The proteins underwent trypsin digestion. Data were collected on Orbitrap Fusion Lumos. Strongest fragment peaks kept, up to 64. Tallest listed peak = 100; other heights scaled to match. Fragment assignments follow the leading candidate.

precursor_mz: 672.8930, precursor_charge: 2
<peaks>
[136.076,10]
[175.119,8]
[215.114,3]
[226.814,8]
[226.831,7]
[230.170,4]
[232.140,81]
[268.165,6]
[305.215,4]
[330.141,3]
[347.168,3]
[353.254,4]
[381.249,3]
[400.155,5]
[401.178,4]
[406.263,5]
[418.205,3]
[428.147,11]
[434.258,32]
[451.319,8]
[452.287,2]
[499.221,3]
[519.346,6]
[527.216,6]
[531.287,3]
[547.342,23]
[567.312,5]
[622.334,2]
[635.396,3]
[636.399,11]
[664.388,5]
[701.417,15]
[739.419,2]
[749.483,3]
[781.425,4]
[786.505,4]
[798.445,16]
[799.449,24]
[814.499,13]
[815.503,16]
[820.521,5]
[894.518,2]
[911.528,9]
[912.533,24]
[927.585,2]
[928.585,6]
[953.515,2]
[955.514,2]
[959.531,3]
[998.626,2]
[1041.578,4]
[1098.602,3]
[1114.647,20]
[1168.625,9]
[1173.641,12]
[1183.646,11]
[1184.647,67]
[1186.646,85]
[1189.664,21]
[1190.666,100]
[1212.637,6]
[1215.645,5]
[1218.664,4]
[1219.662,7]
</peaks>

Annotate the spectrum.
175.119 is y1 +R, 232.140 is y2 +G, 347.168 is y3 +D, 418.205 is y4 +A, 531.287 is y5 +I, 798.445 is y8 +PGL, 911.528 is y9 +L, 434.258 is b1 +[TMTpro]-E, 547.342 is b2 +L, 701.417 is b4 +PG, 814.499 is b5 +L, 927.585 is b6 +I, 998.626 is b7 +A, 215.114 is y2-NH3, 330.141 is y3-NH3, 401.178 is y4-NH3, 781.425 is y8-NH3, 406.263 is a1, 519.346 is a2, 786.505 is a5, 664.388 is p-NH3²⁺, 268.165 is int. LPG, 381.249 is int. LPGL, 452.287 is int. PGLIA, 567.312 is int. PGLIAD, 305.215 is intact tag

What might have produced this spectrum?
[TMTpro]-ELPGLIADGR [almost certain, 99%]